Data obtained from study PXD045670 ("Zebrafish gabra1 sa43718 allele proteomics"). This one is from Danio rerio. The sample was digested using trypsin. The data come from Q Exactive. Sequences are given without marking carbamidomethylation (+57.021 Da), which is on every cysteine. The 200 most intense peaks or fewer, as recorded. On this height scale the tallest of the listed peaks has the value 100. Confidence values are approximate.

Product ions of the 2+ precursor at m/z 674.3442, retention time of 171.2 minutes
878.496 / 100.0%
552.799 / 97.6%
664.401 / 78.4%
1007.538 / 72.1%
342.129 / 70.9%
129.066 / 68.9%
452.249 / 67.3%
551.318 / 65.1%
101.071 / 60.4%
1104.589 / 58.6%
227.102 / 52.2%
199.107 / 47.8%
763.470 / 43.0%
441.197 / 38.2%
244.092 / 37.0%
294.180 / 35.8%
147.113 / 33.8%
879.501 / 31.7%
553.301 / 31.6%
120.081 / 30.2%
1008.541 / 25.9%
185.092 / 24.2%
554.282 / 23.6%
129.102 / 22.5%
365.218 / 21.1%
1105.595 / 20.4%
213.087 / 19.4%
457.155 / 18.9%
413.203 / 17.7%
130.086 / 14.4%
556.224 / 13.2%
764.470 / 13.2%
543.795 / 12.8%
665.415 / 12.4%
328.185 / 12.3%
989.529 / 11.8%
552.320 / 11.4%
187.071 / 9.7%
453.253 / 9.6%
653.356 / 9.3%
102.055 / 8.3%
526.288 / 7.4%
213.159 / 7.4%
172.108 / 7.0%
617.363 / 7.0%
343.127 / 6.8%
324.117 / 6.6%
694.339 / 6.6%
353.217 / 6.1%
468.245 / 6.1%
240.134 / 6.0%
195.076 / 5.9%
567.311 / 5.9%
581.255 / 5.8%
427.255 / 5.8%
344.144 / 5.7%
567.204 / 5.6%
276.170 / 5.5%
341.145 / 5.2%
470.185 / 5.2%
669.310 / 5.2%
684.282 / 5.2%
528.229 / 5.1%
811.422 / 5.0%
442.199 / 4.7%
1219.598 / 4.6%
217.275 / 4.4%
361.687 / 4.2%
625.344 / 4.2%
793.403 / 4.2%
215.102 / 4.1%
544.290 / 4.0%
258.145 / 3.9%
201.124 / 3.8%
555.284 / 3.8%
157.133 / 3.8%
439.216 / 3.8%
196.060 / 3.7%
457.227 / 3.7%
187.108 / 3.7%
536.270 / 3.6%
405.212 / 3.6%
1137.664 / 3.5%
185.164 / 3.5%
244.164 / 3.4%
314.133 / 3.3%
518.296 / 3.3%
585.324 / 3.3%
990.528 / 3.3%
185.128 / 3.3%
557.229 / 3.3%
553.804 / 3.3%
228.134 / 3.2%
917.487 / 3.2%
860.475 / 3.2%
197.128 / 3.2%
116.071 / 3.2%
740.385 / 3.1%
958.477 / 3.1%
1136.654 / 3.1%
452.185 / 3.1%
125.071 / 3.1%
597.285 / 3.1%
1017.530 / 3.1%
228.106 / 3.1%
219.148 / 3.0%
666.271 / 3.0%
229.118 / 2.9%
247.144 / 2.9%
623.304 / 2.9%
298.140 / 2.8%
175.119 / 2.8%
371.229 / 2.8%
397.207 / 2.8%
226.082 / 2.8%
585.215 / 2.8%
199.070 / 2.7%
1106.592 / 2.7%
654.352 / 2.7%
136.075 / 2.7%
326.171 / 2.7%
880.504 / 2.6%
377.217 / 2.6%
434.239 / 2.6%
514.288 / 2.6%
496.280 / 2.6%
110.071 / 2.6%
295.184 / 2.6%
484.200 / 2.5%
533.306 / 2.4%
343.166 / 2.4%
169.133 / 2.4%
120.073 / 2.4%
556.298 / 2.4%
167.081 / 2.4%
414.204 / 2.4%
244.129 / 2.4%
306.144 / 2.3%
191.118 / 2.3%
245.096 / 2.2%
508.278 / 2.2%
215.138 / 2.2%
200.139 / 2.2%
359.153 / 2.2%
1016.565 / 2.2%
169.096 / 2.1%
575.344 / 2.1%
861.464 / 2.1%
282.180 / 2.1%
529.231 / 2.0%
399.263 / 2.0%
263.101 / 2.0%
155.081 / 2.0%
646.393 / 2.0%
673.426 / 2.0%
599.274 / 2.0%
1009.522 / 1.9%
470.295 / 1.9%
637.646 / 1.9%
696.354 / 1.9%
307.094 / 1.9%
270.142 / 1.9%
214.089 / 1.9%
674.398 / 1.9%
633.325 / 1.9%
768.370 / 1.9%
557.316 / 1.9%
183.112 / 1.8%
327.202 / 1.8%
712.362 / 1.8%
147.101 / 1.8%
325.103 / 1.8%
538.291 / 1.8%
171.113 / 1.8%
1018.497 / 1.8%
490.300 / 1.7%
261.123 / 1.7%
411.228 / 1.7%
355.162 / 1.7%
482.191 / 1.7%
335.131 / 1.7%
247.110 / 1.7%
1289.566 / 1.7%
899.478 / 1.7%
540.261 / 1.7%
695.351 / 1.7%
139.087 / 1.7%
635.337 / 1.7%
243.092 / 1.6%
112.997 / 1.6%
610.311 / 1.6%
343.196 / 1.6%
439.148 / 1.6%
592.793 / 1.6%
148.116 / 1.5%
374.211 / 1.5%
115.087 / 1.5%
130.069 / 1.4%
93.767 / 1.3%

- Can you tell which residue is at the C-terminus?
  K, lysine.

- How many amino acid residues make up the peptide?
  The peptide has 13 residues.

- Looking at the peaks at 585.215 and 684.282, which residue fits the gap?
  Observed difference: 99.067. Matching residue: valine (V). Residue mass: 99.068.

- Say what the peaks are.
  y1 147.11; y2 294.18; y3 365.22; y4 452.25; y5 551.32; y6 664.40; y7 763.47; y8 878.50; y9 1007.54; y10 1104.59; y10^2+ 552.80; y11^2+ 610.31; b2 129.07; b3 244.09; b4 341.15; b5 470.19; b6 585.22; b7 684.28; y1-H2O 129.10; y1-NH3 130.09; y2-H2O 276.17; y4-H2O 434.24; y5-H2O 533.31; y6-H2O 646.39; y8-NH3 861.46; y9-H2O 989.53; y10-H2O^2+ 543.80; y10-NH3^2+ 544.29; b3-H2O 226.08; b6-H2O 567.20; b7-H2O 666.27; a2 101.07; internal VS-H2O 169.10; internal DP-CO 185.09; internal VI-CO 185.16; internal AD 187.07; internal VS 187.11; internal PE-CO 199.11; internal DP 213.09; internal VI 213.16; internal DV 215.10; internal PE 227.10; internal VSA-H2O 240.13; internal VSA 258.15; internal SAF 306.14; internal DPE-H2O 324.12; internal DVI 328.19; internal DPE 342.13; internal EDV 344.14; internal IVSA 371.23; internal VSAF 405.21; internal DVIV 427.26; internal PEDV 441.20; internal DPED 457.16; internal EDVI 457.23; internal PEDVI 554.28; imm(E) 102.06; imm(F) 120.08; b2 isotope 130.07; y1 isotope 148.12; internal DP isotope 214.09; internal PE isotope 228.11; b3 isotope 245.10; y2 isotope 295.18; internal PEDV isotope 442.20; y4 isotope 453.25; y5 isotope 552.32; y10^2+ isotope 553.30; y10^2+ 2nd isotope 553.80; internal PEDVI isotope 555.28; y7 isotope 764.47; y8 isotope 879.50; y8 2nd isotope 880.50; y9-H2O isotope 990.53; y9 isotope 1008.54; y10 isotope 1105.60; y10 2nd isotope 1106.59

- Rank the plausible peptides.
  GADPEDVIVSAFK (near certain, 99%)

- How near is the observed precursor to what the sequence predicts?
  A theoretical m/z of 674.3432 puts the error at +1.5 ppm.